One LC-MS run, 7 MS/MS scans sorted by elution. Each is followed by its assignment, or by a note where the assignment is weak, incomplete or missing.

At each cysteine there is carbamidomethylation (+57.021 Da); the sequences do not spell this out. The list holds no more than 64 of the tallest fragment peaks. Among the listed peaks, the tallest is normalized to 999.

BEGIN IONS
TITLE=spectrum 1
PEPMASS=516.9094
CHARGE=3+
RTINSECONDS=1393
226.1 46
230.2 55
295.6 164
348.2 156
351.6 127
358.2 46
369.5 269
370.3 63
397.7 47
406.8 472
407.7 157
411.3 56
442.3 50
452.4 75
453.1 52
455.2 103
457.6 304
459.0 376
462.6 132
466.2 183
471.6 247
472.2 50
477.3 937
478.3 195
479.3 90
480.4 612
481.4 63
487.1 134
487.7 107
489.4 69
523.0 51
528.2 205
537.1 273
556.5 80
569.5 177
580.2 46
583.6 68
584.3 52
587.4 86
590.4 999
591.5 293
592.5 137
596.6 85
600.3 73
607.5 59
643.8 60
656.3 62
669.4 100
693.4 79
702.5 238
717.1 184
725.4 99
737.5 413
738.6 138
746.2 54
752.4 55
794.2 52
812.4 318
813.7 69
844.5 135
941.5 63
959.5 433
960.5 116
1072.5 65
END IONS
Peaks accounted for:
* 348.2 = y_3
* 477.3 = y_4
* 590.4 = y_5
* 737.5 = y_6
* 369.5 = y_6^2+
* 725.4 = y_12^2+
* 812.4 = b_7
* 406.8 = b_7^2+
* 959.5 = b_8
* 480.4 = b_8^2+
* 1072.5 = b_9
* 537.1 = b_9^2+
* 489.4 = y_8-H2O^2+
* 941.5 = b_8-H2O
* 478.3 = y_4 M+1
* 591.5 = y_5 M+1
* 738.6 = y_6 M+1
* 960.5 = b_8 M+1
Peptide: VNKDD(-h2o)EEFIESNK
Posterior probability: 30%
Lower-ranked matches: VNKD(-h2o)DEEFIESNK (confidence 25%); VNKDDEE(-h2o)FIESNK (confidence 20%); VNKDDE(-h2o)EFIESNK (confidence 15%)

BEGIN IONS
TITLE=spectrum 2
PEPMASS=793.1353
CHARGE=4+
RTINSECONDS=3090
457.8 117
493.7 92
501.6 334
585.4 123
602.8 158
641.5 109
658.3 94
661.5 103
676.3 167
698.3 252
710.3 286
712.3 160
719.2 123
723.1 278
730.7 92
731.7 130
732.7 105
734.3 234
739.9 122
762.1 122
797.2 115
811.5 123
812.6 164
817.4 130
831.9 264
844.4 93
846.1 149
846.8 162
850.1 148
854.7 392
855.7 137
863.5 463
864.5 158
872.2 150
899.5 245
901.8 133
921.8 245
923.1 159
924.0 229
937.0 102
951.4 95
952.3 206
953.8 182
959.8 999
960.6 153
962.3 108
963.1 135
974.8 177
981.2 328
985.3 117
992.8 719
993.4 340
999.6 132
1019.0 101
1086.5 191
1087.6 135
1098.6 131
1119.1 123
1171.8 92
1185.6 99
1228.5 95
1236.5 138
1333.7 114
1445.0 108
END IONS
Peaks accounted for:
* 585.4 = y_5
* 698.3 = y_6
* 811.5 = y_7
* 999.6 = y_9
* 1086.5 = y_10
* 846.8 = y_15^2+
* 974.8 = y_17^2+
* 992.8 = y_26^3+
* 710.3 = b_6
* 739.9 = b_13^2+
* 863.5 = b_15^2+
* 962.3 = b_17^2+
* 1236.5 = b_22^2+
* 854.7 = b_15-H2O^2+
* 959.8 = y_25^3+ or b_26^3+
* 1087.6 = y_10 M+1
Peptide: GHVLFRPTVSQQQSCPTCSTSLLN(-nh3)GHFK
Posterior probability: 65%

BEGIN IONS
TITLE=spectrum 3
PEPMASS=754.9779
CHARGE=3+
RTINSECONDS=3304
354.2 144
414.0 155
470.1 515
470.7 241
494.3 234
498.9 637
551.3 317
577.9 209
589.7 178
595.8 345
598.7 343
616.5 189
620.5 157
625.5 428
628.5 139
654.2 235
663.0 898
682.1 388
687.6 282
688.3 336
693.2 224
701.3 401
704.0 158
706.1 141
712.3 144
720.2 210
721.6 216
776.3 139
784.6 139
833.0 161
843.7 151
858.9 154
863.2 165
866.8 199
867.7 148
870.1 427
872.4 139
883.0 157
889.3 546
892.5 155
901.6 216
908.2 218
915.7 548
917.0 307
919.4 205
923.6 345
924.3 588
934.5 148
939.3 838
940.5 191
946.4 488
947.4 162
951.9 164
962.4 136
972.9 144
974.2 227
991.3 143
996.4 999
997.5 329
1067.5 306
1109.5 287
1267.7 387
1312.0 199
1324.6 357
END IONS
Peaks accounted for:
* 494.3 = y_4
* 551.3 = y_5
* 939.3 = y_8
* 996.4 = y_9
* 498.9 = y_9^2+
* 1067.5 = y_10
* 577.9 = y_11^2+
* 688.3 = y_13^2+
* 776.3 = b_6
* 889.3 = b_7
* 946.4 = b_8
* 1109.5 = b_9
* 598.7 = b_10^2+
* 1324.6 = b_12
* 663.0 = b_12^2+
* 872.4 = b_7-NH3
* 625.5 = b_11-H2O^2+
* 470.1 = y_8^2+ or b_4-H2O
* 940.5 = y_8 M+1
* 947.4 = b_8 M+1
* 997.5 = y_9 M+1
Peptide: (fo)-KEDSCQLGYSAGPCMGMTSR
Posterior probability: 65%
Lower-ranked matches: KEDS(fo)CQLGYSAGPCMGMTSR (confidence 15%); K(fo)EDSCQLGYSAGPCMGMTSR (confidence 5%)

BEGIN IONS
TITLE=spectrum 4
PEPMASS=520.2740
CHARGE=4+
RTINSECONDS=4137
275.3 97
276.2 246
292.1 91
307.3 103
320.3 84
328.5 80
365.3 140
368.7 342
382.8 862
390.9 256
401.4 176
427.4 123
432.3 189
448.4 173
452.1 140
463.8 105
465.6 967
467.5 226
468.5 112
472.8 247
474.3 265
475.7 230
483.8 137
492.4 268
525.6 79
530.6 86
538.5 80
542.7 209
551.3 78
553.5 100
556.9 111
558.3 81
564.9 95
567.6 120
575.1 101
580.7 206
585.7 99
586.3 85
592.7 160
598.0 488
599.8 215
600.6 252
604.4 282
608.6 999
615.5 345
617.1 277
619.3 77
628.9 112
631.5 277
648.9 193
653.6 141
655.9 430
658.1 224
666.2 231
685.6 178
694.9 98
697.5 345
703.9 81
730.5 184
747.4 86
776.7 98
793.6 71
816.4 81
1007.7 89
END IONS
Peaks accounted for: none
Peptide: unknown

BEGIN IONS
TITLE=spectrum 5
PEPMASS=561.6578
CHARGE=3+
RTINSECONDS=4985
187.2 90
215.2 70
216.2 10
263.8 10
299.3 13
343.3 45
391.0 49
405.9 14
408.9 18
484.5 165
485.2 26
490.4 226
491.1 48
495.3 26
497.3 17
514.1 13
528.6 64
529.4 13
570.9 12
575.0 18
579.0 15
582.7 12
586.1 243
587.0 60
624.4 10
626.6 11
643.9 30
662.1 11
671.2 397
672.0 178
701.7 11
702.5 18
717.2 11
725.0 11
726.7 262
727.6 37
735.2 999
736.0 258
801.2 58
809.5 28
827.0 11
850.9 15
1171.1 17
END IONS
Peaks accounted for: none
Peptide: unknown

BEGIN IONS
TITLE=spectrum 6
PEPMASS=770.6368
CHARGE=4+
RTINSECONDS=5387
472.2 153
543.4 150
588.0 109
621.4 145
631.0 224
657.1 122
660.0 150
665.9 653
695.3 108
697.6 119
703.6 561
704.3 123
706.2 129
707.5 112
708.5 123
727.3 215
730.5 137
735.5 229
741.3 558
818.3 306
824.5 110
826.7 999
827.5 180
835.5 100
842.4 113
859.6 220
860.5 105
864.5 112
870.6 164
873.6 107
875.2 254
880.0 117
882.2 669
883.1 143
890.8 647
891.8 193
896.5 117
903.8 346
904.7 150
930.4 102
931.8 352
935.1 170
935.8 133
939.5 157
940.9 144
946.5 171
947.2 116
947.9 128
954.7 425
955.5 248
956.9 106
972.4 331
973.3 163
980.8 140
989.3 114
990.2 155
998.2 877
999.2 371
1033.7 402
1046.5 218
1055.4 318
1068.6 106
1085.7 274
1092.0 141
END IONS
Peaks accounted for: none
Peptide: not identified

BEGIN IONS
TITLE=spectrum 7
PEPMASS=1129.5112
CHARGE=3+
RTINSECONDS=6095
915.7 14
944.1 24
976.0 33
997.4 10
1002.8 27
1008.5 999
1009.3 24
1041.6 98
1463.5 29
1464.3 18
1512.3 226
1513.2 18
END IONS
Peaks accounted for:
* 1463.5 = y_24^2+
* 976.0 = y_24^3+
* 1008.5 = y_25^3+
* 1041.6 = y_26^3+
Peptide: TYVPPPFSQDLFTFHADMCQSQNEELQR via the M+1 peak
Posterior probability: 55%

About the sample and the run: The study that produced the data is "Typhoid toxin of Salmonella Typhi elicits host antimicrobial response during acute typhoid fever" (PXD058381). Taxon: Homo sapiens. The sample: material: blood plasma, immunodepleted of 14 abundant proteins. Proteins were subjected to digestion with trypsin. The instrument was LTQ Orbitrap Elite, and the fragmentation method was CID. Fragment m/z values are accurate only to about 0.5.